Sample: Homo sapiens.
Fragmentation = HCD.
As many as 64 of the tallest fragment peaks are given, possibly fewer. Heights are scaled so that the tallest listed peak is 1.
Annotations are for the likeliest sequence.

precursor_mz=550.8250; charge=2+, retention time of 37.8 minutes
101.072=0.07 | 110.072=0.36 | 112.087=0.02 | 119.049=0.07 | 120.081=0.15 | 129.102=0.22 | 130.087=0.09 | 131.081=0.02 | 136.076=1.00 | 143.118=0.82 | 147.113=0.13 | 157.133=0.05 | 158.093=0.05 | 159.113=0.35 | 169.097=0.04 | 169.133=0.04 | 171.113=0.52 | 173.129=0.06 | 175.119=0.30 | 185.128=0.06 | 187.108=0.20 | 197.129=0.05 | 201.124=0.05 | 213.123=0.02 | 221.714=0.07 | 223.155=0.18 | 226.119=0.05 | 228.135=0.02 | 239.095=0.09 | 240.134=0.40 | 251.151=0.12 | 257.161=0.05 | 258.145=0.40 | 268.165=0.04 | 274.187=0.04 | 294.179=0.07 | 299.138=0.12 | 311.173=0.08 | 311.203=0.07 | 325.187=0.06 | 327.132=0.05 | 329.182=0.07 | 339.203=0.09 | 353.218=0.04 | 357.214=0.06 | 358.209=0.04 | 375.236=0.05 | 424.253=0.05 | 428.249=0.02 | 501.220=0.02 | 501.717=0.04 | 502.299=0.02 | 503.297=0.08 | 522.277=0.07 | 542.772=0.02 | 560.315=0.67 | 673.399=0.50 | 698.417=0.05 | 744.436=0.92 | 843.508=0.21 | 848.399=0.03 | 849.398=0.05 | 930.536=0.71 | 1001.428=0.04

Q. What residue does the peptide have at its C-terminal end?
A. Arginine (R).

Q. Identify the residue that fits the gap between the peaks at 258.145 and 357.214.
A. Gap 99.069: valine (V), residue mass 99.068.

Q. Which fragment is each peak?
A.
  175.119 y1
  274.187 y2
  375.236 y3
  503.297 y4
  560.315 y5
  673.399 y6
  744.436 y7
  843.508 y8
  930.536 y9
  171.113 b2
  258.145 b3
  357.214 b4
  428.249 b5
  158.093 y1-NH3
  257.161 y2-NH3
  358.209 y3-NH3
  240.134 b3-H2O
  339.203 b4-H2O
  143.118 a2
  157.133 AL-CO internal
  159.113 VS-CO internal
  169.097 VS-H2O internal
  173.129 TV-CO internal
  185.128 AL internal
  187.108 VS internal
  201.124 TV internal
  311.173 QTV-H2O internal
  329.182 QTV internal
  101.072 immonium Q
  112.087 immonium R-NH3

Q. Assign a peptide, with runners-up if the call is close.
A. AVSVALGQTVR
Certainty: 0.99

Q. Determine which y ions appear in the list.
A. y1, y2, y3, y4, y5, y6, y7, y8 and y9.

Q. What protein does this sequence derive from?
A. Immunoglobulin lambda variable 3-19 (IGLV3-19, P01714), residues 28 to 38.